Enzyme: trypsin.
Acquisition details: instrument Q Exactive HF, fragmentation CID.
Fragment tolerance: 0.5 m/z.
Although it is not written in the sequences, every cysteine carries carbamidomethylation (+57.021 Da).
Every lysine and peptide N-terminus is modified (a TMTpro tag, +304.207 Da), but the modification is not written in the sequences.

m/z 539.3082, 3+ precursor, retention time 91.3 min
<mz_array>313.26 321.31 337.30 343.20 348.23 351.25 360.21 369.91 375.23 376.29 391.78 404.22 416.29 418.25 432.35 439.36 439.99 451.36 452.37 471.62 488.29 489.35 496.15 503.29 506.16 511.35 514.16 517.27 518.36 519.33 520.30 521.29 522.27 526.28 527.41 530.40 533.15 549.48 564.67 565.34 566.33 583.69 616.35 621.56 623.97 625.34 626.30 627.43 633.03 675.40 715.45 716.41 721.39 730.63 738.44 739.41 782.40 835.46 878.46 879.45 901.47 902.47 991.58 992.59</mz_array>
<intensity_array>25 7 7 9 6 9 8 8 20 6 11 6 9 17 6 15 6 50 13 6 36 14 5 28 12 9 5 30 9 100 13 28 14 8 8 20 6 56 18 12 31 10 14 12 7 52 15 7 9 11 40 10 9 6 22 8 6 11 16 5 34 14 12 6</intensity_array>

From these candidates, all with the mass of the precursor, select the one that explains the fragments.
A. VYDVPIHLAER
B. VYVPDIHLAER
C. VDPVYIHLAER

Chosen: C (VDPVYIHLAER). How many b and y ions does each candidate match? 14 for A, 12 for B and 18 for C.

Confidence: secure, 99%
Peak labels:
375.23 y3
488.29 y4
625.34 y5
313.26 y5++
738.44 y6
369.91 y6++
901.47 y7
451.36 y7++
549.48 y9++
404.22 b1
519.33 b2
616.35 b3
715.45 b4
878.46 b5
439.99 b5++
991.58 b6
621.56 b8++
721.39 b10++ or y6-NH3
489.35 y4 isotope
520.30 b2 isotope
626.30 y5 isotope
716.41 b4 isotope
739.41 y6 isotope
879.45 b5 isotope
902.47 y7 isotope
992.59 b6 isotope